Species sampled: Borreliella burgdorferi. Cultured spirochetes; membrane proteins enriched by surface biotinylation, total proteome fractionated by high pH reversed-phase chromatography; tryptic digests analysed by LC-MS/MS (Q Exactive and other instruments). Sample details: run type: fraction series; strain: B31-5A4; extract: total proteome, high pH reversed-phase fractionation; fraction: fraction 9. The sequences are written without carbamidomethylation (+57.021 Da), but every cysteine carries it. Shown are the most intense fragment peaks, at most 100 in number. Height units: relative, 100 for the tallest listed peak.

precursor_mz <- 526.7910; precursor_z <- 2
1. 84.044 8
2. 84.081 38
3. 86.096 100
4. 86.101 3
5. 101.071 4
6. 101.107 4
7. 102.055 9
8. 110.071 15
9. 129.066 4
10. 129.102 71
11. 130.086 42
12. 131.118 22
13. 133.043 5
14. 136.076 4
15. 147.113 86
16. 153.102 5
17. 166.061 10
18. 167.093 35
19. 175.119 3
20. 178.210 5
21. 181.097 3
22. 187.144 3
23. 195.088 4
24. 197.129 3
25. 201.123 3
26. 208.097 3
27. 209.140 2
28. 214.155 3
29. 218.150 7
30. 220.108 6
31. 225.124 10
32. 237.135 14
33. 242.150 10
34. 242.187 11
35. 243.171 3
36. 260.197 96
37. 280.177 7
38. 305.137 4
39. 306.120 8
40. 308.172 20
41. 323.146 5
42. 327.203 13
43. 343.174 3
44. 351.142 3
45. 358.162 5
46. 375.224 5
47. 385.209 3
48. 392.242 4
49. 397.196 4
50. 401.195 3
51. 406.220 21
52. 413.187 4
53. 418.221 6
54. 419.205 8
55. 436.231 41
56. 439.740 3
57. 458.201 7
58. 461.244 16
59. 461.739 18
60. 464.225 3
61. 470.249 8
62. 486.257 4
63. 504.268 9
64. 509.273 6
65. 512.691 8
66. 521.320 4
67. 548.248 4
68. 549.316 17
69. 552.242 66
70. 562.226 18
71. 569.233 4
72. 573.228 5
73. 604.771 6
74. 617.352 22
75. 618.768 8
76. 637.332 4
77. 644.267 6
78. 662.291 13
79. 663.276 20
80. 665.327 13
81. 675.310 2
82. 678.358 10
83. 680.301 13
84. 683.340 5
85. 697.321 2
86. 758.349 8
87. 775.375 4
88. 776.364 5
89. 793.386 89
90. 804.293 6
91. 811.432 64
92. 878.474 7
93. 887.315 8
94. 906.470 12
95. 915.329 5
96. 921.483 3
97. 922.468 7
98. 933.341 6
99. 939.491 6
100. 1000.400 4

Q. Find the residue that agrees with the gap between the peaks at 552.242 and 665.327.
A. Here the gap is 113.085, a match for leucine or isoleucine (L/I) with its residue mass of 113.084.

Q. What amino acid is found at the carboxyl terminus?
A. The residue is lysine (K).

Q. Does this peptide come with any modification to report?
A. Yes, the peptide is modified: phosphorylation on T3.

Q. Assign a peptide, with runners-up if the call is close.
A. KET(ph)IIQIK, 0.95

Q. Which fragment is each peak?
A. 147.11 [y1]; 260.20 [y2]; 552.24 [b4]; 665.33 [b5]; 793.39 [b6]; 397.20 [b6^2+]; 906.47 [b7]; 129.10 [y1-H2O]; 130.09 [y1-NH3]; 242.19 [y2-H2O]; 243.17 [y2-NH3]; 775.38 [b6-H2O]; 776.36 [b6-NH3]; 101.11 [a1]; 637.33 [a5]; 878.47 [a7]; 84.04 [imm E-H2O]; 84.08 [imm K-NH3]; 86.10 [imm L/I]; 101.07 [imm Q]; 102.06 [imm E]